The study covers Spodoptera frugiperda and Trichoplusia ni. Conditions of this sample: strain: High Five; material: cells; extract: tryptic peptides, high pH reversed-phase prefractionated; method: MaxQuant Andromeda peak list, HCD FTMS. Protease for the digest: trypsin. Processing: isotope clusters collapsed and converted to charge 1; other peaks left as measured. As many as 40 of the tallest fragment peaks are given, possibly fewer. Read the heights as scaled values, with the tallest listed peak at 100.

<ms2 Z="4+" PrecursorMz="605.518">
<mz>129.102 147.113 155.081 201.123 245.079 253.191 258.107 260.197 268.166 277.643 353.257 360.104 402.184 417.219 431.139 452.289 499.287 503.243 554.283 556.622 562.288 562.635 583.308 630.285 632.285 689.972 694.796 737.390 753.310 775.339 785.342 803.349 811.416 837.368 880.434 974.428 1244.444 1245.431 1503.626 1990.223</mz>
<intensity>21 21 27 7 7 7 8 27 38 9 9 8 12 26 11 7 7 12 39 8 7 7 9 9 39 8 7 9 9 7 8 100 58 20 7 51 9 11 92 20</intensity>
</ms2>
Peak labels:
ion	m/z
y1 +K	147.11
y2 +L	260.20
y7	837.37
y8 +H	974.43
y11^2 +DAV	630.29
y12^2 +E	694.80
y13 +D	1503.63
b4	503.24
b5 +E	632.29
b7 +NG	803.35
y1-H2O	129.10
b7-H2O	785.34
internal-DE	245.08
internal-DED	360.10
internal-DEDA	431.14
Suggested sequence: RNMTENGIDEDAVHDTMDDLK
Estimated confidence: very high, 99%
Modifications: none; Theoretical neutral mass: 2418.0428 Da; Backbone bonds with an ion: 10 of 20; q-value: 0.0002; Source protein: Charged multivesicular body protein 7 isoform X1 (LOC113492259, A0A7E5VB27); Protein positions: 332-352; Taxon: Trichoplusia ni